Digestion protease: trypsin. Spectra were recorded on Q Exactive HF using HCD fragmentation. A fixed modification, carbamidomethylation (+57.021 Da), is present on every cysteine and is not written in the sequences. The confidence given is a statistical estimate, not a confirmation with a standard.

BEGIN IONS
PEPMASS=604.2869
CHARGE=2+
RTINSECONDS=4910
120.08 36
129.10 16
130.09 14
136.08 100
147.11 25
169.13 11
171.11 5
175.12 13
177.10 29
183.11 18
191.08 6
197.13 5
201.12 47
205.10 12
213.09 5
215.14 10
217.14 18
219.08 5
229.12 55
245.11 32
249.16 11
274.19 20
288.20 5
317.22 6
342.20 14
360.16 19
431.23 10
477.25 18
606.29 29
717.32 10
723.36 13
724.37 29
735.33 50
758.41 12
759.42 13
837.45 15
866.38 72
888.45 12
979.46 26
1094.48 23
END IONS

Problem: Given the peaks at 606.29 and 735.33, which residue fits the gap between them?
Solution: The match is glutamate (E): gap 129.04, residue mass 129.04.

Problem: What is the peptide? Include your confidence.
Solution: LDIMEECGIK (almost certain)

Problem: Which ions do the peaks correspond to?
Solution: {"147.11": "y1", "317.22": "y3", "477.25": "y4", "606.29": "y5", "735.33": "y6", "866.38": "y7", "979.46": "y8", "1094.48": "y9", "229.12": "b2", "342.20": "b3", "129.10": "y1-H2O", "130.09": "y1-NH3", "717.32": "y6-H2O", "201.12": "a2", "171.11": "internal GI", "360.16": "internal DIM"}